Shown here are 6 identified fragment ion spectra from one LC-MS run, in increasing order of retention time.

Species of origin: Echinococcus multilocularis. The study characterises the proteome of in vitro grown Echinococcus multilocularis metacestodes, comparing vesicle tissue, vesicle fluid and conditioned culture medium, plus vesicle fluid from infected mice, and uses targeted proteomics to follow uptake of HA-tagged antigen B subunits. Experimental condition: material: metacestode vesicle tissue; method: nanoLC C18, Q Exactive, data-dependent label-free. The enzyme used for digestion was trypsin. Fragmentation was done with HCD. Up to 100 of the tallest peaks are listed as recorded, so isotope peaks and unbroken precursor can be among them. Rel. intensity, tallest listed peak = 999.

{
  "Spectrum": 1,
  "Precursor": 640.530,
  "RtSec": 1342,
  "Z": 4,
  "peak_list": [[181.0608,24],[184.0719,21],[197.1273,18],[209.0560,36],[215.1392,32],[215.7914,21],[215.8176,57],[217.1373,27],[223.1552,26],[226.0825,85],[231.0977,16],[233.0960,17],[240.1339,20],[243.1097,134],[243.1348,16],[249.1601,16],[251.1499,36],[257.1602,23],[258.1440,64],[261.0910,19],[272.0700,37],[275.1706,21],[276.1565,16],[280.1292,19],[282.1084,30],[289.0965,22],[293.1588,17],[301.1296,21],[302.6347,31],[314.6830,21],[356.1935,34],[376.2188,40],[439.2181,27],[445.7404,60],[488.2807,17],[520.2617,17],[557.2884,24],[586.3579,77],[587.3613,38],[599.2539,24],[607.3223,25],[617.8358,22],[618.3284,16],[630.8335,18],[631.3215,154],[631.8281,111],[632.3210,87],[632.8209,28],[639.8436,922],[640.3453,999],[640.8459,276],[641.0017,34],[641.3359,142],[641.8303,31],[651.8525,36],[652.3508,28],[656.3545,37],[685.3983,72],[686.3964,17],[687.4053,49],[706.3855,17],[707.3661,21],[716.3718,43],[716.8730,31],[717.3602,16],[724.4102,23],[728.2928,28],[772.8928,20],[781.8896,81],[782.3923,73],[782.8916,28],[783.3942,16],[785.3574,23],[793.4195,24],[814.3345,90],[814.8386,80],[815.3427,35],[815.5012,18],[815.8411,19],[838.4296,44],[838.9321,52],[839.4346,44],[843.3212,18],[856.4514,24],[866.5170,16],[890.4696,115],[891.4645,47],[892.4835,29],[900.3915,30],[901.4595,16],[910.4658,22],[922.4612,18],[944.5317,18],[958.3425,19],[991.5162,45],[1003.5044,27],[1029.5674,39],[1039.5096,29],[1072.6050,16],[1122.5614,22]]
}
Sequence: GKHYAVNC(cam)PLRDGMDDEC(cam)YEK picked at isotope +2 [good, 90%]
Cleavages seen: 9 of 20
Explained peaks:
276.1565,y2
439.2181,y3
599.2539,y4
728.2928,y5
843.3212,y6
958.3425,y7
814.3345,y13++
557.2884,b5
656.3545,b6
258.1440,y2-H2O
1122.5614,b10-H2O
814.8386,y13++ M+1
815.3427,y13++ M+2
815.8411,y13++ M+3

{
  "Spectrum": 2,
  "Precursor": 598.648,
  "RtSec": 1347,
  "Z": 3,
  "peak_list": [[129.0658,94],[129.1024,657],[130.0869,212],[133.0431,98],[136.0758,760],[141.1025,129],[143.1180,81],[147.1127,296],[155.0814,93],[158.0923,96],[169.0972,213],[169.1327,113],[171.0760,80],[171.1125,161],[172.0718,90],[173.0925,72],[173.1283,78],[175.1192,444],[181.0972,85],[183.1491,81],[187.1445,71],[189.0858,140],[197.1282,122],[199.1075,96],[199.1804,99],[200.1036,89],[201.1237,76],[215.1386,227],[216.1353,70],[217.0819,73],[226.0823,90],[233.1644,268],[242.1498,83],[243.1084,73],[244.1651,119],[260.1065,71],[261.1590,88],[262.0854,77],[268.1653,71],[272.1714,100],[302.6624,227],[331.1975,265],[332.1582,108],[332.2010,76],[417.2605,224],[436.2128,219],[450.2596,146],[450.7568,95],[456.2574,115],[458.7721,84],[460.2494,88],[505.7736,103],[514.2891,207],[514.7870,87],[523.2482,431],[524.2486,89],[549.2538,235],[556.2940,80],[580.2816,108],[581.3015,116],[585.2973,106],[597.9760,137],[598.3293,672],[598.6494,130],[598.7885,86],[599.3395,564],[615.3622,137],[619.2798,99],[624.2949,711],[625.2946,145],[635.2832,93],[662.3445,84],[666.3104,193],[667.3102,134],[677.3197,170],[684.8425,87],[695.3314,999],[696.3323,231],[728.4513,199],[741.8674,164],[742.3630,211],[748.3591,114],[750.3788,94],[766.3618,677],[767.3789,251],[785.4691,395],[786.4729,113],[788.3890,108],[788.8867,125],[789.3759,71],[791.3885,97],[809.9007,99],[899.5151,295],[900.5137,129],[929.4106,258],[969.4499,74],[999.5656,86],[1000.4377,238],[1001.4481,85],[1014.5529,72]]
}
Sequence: FIRPTLGNQAATSSSSR picked at isotope +1 [firm, 99%]
Cleavages seen: 12 of 16
Explained peaks:
175.1192,y1
436.2128,y4
523.2482,y5
624.2949,y6
695.3314,y7
766.3618,y8
261.1590,b2
417.2605,b3
615.3622,b5
728.4513,b6
785.4691,b7
899.5151,b8
450.2596,b8++
514.2891,b9++
158.0923,y1-NH3
332.1582,y3-NH3
677.3197,y7-H2O
748.3591,y8-H2O
505.7736,b9-NH3++
233.1644,a2
450.7568,b8++ M+1
514.7870,b9++ M+1
524.2486,y5 M+1
625.2946,y6 M+1
696.3323,y7 M+1
786.4729,b7 M+1
900.5137,b8 M+1

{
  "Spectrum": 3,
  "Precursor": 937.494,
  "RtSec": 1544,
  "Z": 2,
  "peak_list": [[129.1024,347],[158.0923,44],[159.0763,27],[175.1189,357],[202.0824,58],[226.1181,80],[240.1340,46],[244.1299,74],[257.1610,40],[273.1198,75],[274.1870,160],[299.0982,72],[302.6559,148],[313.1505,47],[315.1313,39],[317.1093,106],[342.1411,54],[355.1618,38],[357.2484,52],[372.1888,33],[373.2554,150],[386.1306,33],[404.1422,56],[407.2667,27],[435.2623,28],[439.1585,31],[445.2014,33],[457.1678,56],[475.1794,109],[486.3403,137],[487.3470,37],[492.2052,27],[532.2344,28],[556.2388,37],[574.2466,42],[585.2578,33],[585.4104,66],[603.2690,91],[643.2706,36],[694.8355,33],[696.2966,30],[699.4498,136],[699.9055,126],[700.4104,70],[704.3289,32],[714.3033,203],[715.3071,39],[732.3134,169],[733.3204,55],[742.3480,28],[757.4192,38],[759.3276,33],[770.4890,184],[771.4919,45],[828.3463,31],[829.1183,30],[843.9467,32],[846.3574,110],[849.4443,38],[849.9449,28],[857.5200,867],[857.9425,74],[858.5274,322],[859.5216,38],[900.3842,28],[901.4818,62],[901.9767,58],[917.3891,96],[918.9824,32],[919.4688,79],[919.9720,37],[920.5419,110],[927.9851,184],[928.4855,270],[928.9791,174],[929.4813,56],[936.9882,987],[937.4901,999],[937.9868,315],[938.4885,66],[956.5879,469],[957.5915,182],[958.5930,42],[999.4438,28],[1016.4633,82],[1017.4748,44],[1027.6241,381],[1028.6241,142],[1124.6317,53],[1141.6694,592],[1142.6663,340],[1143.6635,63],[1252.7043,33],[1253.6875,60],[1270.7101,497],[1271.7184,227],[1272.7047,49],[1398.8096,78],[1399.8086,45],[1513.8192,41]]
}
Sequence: ASGGSDKENAVSANVLVVR picked at isotope +1 [firm, 99%]
Cleavages seen: 17 of 18
Explained peaks:
175.1189,y1
274.1870,y2
373.2554,y3
486.3403,y4
585.4104,y5
699.4498,y6
770.4890,y7
857.5200,y8
956.5879,y9
1027.6241,y10
1141.6694,y11
1270.7101,y12
1398.8096,y13
699.9055,y13++
1513.8192,y14
757.4192,y14++
901.4818,y18++
159.0763,b2
273.1198,b4
475.1794,b6
603.2690,b7
732.3134,b8
846.3574,b9
917.3891,b10
1016.4633,b11
158.0923,y1-NH3
257.1610,y2-NH3
1124.6317,y11-NH3
1252.7043,y12-H2O
1253.6875,y12-NH3
849.4443,y17-NH3++
342.1411,b5-H2O
457.1678,b6-H2O
585.2578,b7-H2O
714.3033,b8-H2O
828.3463,b9-H2O
999.4438,b11-NH3
742.3480,b16-NH3++
927.9851,parent-H2O++
928.4855,parent-NH3++
936.9882,parent++
202.0824,internal SGG
244.1299,internal DK
315.1313,internal ENA
317.1093,internal GGSD
372.1888,internal KEN
487.3470,y4 M+1
700.4104,y13++ M+1
715.3071,b8-H2O M+1
733.3204,b8 M+1
771.4919,y7 M+1
849.9449,y17-NH3++ M+1
858.5274,y8 M+1
901.9767,y18++ M+1
928.9791,parent-NH3++ M+1
929.4813,parent-NH3++ M+2
937.4901,parent++ M+1
937.9868,parent++ M+2
938.4885,parent++ M+3
957.5915,y9 M+1
958.5930,y9 M+2
1017.4748,b11 M+1
1028.6241,y10 M+1
1142.6663,y11 M+1
1143.6635,y11 M+2
1271.7184,y12 M+1
1399.8086,y13 M+1

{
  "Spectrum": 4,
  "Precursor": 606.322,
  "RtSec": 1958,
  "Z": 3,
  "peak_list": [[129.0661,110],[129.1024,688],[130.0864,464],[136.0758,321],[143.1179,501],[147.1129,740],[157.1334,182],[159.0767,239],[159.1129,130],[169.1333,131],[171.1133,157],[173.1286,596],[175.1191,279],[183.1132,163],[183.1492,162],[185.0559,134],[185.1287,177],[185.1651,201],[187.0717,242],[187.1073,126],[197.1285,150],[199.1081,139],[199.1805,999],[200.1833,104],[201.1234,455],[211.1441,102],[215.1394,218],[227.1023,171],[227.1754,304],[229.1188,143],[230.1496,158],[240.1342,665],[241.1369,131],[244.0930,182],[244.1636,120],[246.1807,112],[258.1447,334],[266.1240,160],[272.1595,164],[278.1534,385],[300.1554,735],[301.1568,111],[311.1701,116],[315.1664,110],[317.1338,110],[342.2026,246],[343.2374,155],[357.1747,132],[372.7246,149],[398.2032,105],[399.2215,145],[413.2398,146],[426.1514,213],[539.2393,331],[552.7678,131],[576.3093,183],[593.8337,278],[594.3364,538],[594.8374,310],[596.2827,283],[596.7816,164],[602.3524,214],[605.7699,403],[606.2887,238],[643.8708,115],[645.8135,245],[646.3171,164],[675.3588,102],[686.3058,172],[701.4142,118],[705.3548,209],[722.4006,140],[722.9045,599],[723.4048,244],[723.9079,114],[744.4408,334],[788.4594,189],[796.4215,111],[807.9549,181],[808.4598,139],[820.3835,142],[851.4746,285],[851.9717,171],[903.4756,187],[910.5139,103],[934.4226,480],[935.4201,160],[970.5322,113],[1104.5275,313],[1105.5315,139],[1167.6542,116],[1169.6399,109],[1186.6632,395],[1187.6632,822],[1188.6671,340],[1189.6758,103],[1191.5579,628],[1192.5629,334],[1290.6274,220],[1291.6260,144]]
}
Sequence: LLDAIVSGINDESERGK picked at isotope +1 [firm, 99%]
Cleavages seen: 11 of 16
Explained peaks:
147.1129,y1
576.3093,y5
705.3548,y6
820.3835,y7
934.4226,y8
1104.5275,y10
552.7678,y10++
1191.5579,y11
596.2827,y11++
1290.6274,y12
645.8135,y12++
227.1754,b2
342.2026,b3
413.2398,b4
129.1024,y1-H2O
130.0864,y1-NH3
187.1073,y2-NH3
199.1805,a2
240.1342,internal SGI-H2O
258.1447,internal SGI
300.1554,internal LDA
399.2215,internal DAIV
200.1833,a2 M+1
241.1369,internal SGI-H2O M+1
301.1568,internal LDA M+1
596.7816,y11++ M+1
646.3171,y12++ M+1
935.4201,y8 M+1
1105.5315,y10 M+1
1192.5629,y11 M+1
1291.6260,y12 M+1

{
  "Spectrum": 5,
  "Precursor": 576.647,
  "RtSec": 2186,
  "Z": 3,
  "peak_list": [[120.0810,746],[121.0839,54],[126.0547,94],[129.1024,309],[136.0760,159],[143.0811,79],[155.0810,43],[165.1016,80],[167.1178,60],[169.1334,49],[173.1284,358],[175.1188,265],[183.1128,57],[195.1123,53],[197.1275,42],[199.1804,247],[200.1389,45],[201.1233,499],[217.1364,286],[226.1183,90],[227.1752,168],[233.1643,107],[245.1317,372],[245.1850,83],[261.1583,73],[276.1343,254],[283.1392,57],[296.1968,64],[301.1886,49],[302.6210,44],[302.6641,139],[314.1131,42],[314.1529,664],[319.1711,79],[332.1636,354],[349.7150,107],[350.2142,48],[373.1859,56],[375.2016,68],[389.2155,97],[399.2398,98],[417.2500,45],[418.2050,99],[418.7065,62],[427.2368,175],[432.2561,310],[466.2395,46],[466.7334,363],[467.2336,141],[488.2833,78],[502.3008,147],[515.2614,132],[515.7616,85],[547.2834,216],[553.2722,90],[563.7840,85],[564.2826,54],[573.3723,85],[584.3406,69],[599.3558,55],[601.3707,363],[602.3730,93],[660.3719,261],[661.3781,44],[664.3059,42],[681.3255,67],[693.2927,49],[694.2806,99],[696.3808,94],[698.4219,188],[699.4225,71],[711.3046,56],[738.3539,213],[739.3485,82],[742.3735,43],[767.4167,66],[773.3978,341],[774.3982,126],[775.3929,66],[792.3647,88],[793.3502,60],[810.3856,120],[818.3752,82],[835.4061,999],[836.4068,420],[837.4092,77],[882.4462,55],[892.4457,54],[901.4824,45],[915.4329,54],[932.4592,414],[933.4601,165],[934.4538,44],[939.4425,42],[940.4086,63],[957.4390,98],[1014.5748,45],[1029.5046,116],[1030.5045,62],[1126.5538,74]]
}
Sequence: LLFQVPPPPGQSYQR picked at isotope +1 [firm, 99%]
Cleavages seen: 11 of 14
Explained peaks:
175.1188,y1
466.2395,y3
553.2722,y4
681.3255,y5
738.3539,y6
835.4061,y7
418.2050,y7++
932.4592,y8
466.7334,y8++
1029.5046,y9
515.2614,y9++
1126.5538,y10
563.7840,y10++
227.1752,b2
502.3008,b4
601.3707,b5
698.4219,b6
664.3059,y5-NH3
332.1636,y5-H2O++
818.3752,y7-NH3
915.4329,y8-NH3
742.3735,y13-NH3++
584.3406,b5-NH3
199.1804,a2
573.3723,a5
155.0810,internal PG
167.1178,internal PP-CO
169.1334,internal VP-CO
195.1123,internal PP
197.1275,internal VP
233.1643,internal LF-CO
261.1583,internal LF
276.1343,internal FQ
283.1392,internal PGQ
375.2016,internal FQV
389.2155,internal LFQ
488.2833,internal LFQV
120.0810,immonium F
136.0760,immonium Y
121.0839,immonium F M+1
418.7065,y7++ M+1
467.2336,y8++ M+1
515.7616,y9++ M+1
564.2826,y10++ M+1
602.3730,b5 M+1
699.4225,b6 M+1
836.4068,y7 M+1
837.4092,y7 M+2
933.4601,y8 M+1
1030.5045,y9 M+1

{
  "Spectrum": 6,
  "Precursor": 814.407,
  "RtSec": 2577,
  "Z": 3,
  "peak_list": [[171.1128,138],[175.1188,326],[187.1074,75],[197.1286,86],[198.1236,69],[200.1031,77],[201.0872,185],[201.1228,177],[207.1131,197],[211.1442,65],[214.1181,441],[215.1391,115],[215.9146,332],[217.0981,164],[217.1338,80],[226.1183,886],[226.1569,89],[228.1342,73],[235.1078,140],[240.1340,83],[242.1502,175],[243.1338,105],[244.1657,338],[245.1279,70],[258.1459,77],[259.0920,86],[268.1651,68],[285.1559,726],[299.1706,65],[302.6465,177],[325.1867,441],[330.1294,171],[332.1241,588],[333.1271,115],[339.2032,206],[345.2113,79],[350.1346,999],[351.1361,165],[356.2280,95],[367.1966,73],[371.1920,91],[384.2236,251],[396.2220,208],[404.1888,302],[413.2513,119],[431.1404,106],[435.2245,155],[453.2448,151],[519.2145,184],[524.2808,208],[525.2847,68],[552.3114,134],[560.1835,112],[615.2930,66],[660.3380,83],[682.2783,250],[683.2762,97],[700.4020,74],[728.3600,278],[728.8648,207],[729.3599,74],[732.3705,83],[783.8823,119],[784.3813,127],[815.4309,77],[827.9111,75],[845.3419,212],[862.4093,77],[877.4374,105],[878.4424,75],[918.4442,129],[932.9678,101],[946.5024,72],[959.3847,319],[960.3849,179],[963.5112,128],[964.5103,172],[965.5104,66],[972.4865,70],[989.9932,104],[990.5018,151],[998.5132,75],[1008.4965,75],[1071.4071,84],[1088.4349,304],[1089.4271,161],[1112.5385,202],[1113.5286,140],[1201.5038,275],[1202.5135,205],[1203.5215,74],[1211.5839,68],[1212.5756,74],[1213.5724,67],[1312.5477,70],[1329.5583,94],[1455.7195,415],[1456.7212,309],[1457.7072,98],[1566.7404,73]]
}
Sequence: FSDLPQVAQPFVGHWANVCTPK [firm, 99%]
Cleavages seen: 12 of 21
Explained peaks:
244.1657,y2
345.2113,y3
732.3705,y7
918.4442,y8
1112.5385,y10
1211.5839,y11
1455.7195,y13
728.3600,y13++
827.9111,y15++
877.4374,y16++
989.9932,y18++
235.1078,b2
350.1346,b3
226.1569,y2-H2O
1566.7404,y14-NH3
783.8823,y14-NH3++
932.9678,y17-NH3++
217.0981,b2-H2O
332.1241,b3-H2O
207.1131,a2
285.1559,internal ANV
299.1706,internal QVA
325.1867,internal PQV
339.2032,internal LPQ
396.2220,internal PQVA
524.2808,internal PQVAQ
333.1271,b3-H2O M+1
351.1361,b3 M+1
525.2847,internal PQVAQ M+1
728.8648,y13++ M+1
729.3599,y13++ M+2
784.3813,y14-NH3++ M+1
990.5018,y18++ M+1
1456.7212,y13 M+1